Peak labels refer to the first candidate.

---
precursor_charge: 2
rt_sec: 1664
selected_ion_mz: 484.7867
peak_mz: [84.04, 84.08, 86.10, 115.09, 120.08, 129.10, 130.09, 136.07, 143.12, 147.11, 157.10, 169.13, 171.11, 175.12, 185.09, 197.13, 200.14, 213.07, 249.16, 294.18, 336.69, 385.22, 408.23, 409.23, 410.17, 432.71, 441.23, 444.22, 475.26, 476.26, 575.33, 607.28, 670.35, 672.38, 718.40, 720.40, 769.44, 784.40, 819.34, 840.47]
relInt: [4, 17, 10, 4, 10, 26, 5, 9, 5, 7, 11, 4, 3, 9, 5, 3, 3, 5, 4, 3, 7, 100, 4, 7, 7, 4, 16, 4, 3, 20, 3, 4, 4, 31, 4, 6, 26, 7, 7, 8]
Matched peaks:
y1 175.12
y4 476.26
y5 575.33
y6 672.38
y6++ 336.69
y7 769.44
y7++ 385.22
y8 840.47
b2 200.14
int. PV-CO 169.13
int. PV 197.13
int. PPV 294.18
imm(K-NH3) 84.08
imm(F) 120.08
Putative peptide: KAPPVPGFR
P(correct): 99%
Other candidates: n/a
Backbone bonds with an ion: 6 of 8
Protein match: peptidylprolyl isomerase (KIW84_075608, A0A9D5A039)
Protein positions: 120-128
Precursor neutral mass: 967.559 Da

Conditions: The sample was sourced from Lathyrus oleraceus. Conditions of this sample: material: chloroplast membrane fraction; extract: sucrose gradient membrane fraction, in-gel tryptic digest. Enzymatic digestion was performed using trypsin. Mass spectrometer: Orbitrap Eclipse.